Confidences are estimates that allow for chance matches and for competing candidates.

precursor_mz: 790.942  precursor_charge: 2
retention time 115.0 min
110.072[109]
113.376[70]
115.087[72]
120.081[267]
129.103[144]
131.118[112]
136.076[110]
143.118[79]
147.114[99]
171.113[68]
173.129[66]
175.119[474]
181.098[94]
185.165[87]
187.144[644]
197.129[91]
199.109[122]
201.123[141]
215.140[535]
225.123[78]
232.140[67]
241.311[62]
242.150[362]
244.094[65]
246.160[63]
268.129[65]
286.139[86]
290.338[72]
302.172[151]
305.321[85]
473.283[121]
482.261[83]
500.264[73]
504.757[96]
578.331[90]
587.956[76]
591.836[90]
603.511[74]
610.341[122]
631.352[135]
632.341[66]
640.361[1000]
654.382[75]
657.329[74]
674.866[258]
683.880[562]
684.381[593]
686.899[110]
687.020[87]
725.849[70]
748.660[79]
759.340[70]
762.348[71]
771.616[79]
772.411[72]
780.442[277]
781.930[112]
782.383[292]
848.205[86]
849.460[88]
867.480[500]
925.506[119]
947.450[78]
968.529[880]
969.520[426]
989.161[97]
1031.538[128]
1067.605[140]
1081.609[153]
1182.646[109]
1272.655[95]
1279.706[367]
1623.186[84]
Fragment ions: 175.119 (y1 +R), 246.160 (y2 +A), 473.283 (y4 +NI), 610.341 (y5 +H), 780.442 (y7 +GL), 867.480 (y8 +S), 968.529 (y9 +T), 1081.609 (y10 +I), 1182.646 (y11 +T), 591.836 (y11++), 1279.706 (y12 +P), 640.361 (y12++), 683.880 (y13++ +S), 215.140 (b2 +TL), 302.172 (b3 +S), 500.264 (b5 +PT), 849.460 (y8-H2O), 631.352 (y12-H2O++), 674.866 (y13-H2O++), 197.129 (b2-H2O), 482.261 (b5-H2O), 187.144 (a2), 781.930 (parent-H2O++), 143.118 (GL-CO internal), 171.113 (GL internal), 173.129 (LS-CO internal), 181.098 (PT-H2O internal), 199.109 (PT internal), 201.123 (LS internal), 268.129 (SPT-H2O internal), 286.139 (SPT internal), 110.072 (imm. H), 684.381 (y13++ iso1)
Candidate peptides:
1. TLSPTITSGLHNIAR [99%]
Formula: C68H117N21O22; Calculated mass: 1579.8682 Da; Explained intensity: 65%; Bonds covered: 11 of 14; Protein match: Protein transport protein Sec31A (SEC31A, O94979); Location: 1161-1175; Organism: Homo sapiens; Residues the ladder does not order: T1-L2, G9-L10, N12-I13

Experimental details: Sampled organism(s): Homo sapiens. The fragmentation method was HCD.